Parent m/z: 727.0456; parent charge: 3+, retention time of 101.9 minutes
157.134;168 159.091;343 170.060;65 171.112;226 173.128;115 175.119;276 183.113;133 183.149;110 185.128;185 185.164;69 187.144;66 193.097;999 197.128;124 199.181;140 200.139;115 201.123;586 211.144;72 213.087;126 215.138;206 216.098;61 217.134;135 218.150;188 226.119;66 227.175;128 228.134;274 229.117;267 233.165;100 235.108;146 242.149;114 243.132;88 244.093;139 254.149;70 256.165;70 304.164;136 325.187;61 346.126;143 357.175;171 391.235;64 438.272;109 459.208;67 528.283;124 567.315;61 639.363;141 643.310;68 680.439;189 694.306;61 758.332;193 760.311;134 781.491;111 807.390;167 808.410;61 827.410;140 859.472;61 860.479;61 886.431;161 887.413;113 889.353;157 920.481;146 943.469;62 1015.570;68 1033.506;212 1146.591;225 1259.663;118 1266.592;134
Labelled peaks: 183.113 y3^2+; 193.097 a1; 200.139 y2-H2O; 201.123 y2-NH3; 218.150 y2; 346.126 internal ETD; 459.208 internal ETDL; 528.283 y4; 643.310 y5; 694.306 b5; 758.332 y6; 807.390 b6; 886.431 y7; 920.481 b7; 1033.506 y8; 1146.591 y9; 1259.663 y10
Candidate sequences:
1. (cam)-YKETDLLILFKDDYFAK (prob. 0.70)

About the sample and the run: The origin of the sample is Homo sapiens. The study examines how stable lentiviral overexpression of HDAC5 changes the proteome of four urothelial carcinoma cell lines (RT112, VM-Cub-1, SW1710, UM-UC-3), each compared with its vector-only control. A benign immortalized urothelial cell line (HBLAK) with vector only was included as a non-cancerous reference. Protein digestion was performed with trypsin. Fragmentation was carried out by HCD, with Q Exactive as the instrument.